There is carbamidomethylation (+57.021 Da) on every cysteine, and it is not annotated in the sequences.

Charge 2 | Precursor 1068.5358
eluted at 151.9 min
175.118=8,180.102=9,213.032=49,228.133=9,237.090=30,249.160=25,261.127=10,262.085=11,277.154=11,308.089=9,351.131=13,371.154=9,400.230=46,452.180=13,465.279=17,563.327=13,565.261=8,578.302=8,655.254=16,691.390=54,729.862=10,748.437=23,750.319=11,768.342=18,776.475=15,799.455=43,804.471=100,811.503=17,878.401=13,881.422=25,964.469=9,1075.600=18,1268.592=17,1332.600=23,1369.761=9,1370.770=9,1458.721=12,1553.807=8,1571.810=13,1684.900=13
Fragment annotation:
ion	m/z
y2 +M(ox)A	237.09
y3 +N	351.13
y4 +T	452.18
y5 +I	565.26
y12	1332.60
b5	563.33
b6 +Q	691.39
b7 +I	804.47
b13	1458.72
b13++	729.86
b14 +I	1571.81
b15 +I	1684.90
y12-CH4SO	1268.59
b14-H2O	1553.81
a7	776.48
internal-NM(ox)	262.09
internal-PPEDSE	655.25
Sequence: LIQHAQIPPEDSEIITNM(ox)A [0.90]
PTMs: oxidation on M18; Elemental formula: C92H150N24O32S; Mass error: +0.1 ppm; Cleavages seen: 8 of 18; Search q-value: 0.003; Protein's organism: Danio rerio; Termini: one end was not made by the enzyme; Residues the ladder does not order: L1-A5, P8-E13, M18-A19

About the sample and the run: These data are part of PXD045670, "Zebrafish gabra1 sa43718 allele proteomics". The biological material was derived from Danio rerio. The sample: material: whole brain homogenate. The enzyme used for digestion was trypsin. The mass spectrometer was Q Exactive.